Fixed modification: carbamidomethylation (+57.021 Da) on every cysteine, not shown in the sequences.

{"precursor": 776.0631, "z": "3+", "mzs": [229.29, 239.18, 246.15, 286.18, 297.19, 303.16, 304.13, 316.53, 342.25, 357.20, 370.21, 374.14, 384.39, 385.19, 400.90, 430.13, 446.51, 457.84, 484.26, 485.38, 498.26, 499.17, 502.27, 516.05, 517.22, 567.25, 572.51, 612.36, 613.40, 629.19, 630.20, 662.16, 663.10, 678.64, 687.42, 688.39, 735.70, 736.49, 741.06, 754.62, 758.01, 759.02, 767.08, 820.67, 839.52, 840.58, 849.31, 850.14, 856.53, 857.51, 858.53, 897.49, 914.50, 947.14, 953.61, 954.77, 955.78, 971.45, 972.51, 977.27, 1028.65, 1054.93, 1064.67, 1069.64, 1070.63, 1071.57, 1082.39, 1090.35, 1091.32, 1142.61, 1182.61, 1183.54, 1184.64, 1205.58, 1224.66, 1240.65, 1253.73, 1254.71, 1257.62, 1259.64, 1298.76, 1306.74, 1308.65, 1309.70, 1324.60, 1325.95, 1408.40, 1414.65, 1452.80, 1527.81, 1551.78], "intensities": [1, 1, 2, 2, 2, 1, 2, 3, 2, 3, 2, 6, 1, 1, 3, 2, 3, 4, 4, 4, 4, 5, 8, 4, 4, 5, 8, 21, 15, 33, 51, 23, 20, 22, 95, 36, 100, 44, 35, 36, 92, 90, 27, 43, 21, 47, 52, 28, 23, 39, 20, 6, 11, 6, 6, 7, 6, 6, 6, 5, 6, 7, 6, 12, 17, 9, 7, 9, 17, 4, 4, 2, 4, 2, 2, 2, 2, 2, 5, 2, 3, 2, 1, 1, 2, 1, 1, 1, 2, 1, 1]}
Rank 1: SLNSNININ[+0.9840]VNNNNIGQQQVK (35%); alternatively SLNSNININVN[+0.9840]NNNIGQQQVK (25%); alternatively SLNSNIN[+0.9840]INVNNNNIGQQQVK (15%); alternatively SLNSNININVNN[+0.9840]NNIGQQQVK (15%)
Organism: Saccharomyces cerevisiae
Annotation, assuming the first:
246.15: y2
502.27: y4
630.20: y5
687.42: y6
400.90: y7++
914.50: y8
457.84: y8++
1028.65: y9
1142.61: y10
629.19: y11++
678.64: y12++
735.70: y13++
856.53: b8
971.45: b9
1070.63: b10
1184.64: b11
1298.76: b12
820.67: b15++
1090.35: b20++
357.20: y3-NH3
484.26: y4-H2O
498.26: b5-H2O
499.17: b5-NH3
839.52: b8-NH3
612.36: b6-NH3 or y5-H2O
849.31: b16++ or y15++
688.39: y6 M+1
1071.57: b10 M+1

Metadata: The sample originates from Saccharomyces cerevisiae. The enzyme used for digestion was trypsin. MS instrument: Orbitrap Fusion. Expect fragment mass errors of up to 0.5 m/z.